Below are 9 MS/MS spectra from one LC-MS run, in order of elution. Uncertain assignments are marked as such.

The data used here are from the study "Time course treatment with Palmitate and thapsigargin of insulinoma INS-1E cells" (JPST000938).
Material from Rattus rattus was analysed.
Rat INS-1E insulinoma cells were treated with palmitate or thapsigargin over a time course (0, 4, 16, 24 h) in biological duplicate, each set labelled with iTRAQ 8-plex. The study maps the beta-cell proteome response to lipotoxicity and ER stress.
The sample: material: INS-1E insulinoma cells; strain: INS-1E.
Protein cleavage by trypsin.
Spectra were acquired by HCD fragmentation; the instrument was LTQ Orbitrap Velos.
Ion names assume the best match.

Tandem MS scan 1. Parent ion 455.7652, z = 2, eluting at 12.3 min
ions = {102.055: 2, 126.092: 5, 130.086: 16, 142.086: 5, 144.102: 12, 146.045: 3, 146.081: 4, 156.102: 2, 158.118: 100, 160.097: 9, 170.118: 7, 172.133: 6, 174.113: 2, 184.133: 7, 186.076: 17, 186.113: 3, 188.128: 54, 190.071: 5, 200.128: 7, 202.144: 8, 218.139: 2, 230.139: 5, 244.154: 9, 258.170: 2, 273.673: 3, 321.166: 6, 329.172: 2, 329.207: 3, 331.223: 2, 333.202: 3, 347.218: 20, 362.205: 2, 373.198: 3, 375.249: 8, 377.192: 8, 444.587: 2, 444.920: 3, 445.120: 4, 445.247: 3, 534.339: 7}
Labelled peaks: -
Candidates, best first: no reliable match

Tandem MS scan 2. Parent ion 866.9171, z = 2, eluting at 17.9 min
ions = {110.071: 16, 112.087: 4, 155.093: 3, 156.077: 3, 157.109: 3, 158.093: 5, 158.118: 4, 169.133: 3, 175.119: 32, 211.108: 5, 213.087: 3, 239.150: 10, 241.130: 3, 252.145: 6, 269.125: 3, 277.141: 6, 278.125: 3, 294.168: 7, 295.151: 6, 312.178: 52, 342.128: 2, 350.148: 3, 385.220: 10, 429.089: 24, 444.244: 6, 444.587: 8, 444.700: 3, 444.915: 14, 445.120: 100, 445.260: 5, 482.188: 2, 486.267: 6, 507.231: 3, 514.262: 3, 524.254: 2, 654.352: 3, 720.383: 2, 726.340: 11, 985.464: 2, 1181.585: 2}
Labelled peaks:
175.119,y1 +R
312.178,y2 +H
524.254,y4 +PD
720.383,y6 +PV
385.220,b3 +(+42.01)-SVR
514.262,b4 +E
726.340,b6 +PD
507.231,b9(2+) +EGT
157.109,y1-H2O
158.093,y1-NH3
294.168,y2-H2O
295.151,y2-NH3
211.108,b2-H2O
486.267,a4
342.128,internal EPD
350.148,internal PDH
110.071,immonium H
112.087,immonium R-NH3
Candidates, best first:
* (+42.01)-SVREPDEGTPVPDHR (confidence 0.95)
Calculated mass: 1731.8176 Da
Matched intensity: 45%
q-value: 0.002
From protein: TSPY-like 1 (Tspyl1, Q642B1)

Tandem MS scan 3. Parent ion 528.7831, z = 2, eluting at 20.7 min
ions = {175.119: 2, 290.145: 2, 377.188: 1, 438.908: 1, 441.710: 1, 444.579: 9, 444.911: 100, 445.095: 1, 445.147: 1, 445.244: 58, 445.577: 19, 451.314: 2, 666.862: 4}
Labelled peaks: -
Candidates, best first: unknown

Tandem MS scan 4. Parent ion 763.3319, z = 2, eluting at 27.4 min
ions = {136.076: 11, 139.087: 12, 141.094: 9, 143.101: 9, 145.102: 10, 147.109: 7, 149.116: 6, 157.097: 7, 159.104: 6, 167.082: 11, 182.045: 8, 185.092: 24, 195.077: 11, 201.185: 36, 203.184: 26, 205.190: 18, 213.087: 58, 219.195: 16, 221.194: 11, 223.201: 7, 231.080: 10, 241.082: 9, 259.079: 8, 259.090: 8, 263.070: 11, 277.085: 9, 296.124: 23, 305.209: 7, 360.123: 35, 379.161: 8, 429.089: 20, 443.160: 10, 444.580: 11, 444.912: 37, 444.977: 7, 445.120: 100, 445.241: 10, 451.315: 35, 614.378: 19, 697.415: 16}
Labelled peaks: -
Candidates, best first: not identified

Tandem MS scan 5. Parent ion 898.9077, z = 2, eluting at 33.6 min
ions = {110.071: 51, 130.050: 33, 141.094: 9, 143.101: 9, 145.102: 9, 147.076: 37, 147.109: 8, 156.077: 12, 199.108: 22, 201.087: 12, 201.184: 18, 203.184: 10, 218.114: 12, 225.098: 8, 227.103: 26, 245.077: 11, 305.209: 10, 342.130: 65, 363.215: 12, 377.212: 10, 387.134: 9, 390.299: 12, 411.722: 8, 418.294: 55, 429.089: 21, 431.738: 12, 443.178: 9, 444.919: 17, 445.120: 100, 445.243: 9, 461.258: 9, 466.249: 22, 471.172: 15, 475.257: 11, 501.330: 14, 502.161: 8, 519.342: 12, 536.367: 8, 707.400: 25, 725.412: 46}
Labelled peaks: -
Candidates, best first: unassigned

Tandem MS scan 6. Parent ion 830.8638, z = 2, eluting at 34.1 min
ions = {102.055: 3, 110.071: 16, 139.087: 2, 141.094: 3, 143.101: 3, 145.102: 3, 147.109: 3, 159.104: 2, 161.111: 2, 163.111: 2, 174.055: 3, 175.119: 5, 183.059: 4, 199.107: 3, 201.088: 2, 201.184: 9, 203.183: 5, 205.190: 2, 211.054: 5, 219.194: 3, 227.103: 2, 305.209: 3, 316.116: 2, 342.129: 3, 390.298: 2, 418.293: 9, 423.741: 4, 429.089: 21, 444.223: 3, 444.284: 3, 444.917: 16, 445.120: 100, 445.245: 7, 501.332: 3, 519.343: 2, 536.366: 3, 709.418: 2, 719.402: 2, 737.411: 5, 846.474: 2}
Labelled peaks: -
Candidates, best first: unknown

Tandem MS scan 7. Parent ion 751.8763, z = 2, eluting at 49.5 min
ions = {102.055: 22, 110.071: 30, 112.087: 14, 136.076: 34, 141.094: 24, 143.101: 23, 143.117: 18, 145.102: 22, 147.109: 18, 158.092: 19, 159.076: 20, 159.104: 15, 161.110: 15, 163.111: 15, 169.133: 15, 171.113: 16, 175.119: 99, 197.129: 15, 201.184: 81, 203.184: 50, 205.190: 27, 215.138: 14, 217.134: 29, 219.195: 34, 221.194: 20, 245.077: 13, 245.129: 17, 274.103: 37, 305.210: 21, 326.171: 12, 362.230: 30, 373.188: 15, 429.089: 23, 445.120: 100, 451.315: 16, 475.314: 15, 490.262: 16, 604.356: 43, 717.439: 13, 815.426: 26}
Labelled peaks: -
Candidates, best first: not identified

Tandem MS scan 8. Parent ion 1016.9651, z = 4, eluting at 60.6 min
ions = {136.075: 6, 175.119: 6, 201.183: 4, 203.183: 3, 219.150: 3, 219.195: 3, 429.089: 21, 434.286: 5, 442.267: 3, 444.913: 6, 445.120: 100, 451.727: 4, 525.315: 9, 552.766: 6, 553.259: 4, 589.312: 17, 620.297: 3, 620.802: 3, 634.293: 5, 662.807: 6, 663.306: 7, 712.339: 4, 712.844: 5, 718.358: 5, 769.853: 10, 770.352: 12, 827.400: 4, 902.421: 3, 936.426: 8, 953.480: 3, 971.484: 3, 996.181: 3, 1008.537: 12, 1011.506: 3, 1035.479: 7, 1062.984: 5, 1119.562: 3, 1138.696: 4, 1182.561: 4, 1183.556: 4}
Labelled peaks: -
Candidates, best first: no reliable match

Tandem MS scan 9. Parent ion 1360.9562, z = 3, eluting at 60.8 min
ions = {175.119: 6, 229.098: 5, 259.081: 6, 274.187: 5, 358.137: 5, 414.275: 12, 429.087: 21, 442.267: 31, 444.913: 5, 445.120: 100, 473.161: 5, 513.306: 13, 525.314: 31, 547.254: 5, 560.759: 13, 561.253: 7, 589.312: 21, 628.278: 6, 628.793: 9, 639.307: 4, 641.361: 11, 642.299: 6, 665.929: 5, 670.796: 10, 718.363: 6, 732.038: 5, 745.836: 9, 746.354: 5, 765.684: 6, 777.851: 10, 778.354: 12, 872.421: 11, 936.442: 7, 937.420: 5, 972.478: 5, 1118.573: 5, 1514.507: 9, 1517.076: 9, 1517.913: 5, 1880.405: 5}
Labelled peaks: -
Candidates, best first: unidentified